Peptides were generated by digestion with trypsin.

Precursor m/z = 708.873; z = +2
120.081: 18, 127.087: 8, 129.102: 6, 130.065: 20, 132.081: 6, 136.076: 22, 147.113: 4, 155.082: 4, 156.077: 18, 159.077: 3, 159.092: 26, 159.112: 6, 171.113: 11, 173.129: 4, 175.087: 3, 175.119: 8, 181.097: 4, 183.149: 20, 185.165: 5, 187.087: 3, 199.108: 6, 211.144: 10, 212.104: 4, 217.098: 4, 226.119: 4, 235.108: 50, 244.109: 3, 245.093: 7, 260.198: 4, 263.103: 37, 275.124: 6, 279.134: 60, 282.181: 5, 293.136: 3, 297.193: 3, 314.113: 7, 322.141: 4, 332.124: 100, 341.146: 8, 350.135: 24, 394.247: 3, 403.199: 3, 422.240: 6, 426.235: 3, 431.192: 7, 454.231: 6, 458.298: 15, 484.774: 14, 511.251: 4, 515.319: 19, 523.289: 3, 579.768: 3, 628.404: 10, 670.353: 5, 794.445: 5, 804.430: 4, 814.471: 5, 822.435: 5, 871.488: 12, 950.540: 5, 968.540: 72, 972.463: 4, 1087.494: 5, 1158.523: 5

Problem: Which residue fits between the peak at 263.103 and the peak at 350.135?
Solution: That is a gap of 87.032, so it matches serine (S) (residue mass 87.032).

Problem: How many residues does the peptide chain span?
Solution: 14 residues in total.

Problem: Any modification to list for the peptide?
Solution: Negative.

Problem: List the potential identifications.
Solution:
- DFSVPGGELGPTLK (99%)

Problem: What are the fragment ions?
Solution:
* 120.081 = imm. F
* 127.087 = int. PG-CO
* 129.102 = y1-H2O+
* 147.113 = y1+
* 155.082 = int. PG
* 171.113 = int. LG
* 181.097 = int. PT-H2O
* 199.108 = int. PT
* 212.104 = int. PGG
* 235.108 = a2+
* 245.093 = b2-H2O+
* 260.198 = y2+
* 263.103 = b2+
* 322.141 = a3+
* 332.124 = b3-H2O+
* 341.146 = int. PGGE
* 350.135 = b3+
* 431.192 = b4-H2O+
* 454.231 = int. PGGEL
* 458.298 = y4+
* 484.774 = y10++
* 511.251 = int. PGGELG
* 515.319 = y5+
* 628.404 = y6+
* 814.471 = y8+
* 871.488 = y9+
* 950.540 = y10-H2O+
* 968.540 = y10+

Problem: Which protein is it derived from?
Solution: AMP dependent ligase (PTSG_05408, F2UAC6, Salpingoeca rosetta), residues 612 to 625.

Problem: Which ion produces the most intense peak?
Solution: That's b3-H2O+ at m/z 332.124, in other words the first 3 residues (DFS), charge 1+ after loss of water.

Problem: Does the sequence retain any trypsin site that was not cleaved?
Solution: Zero.

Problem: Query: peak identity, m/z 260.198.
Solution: m/z 260.198 = y2+; the last 2 residues (LK), charge 1+.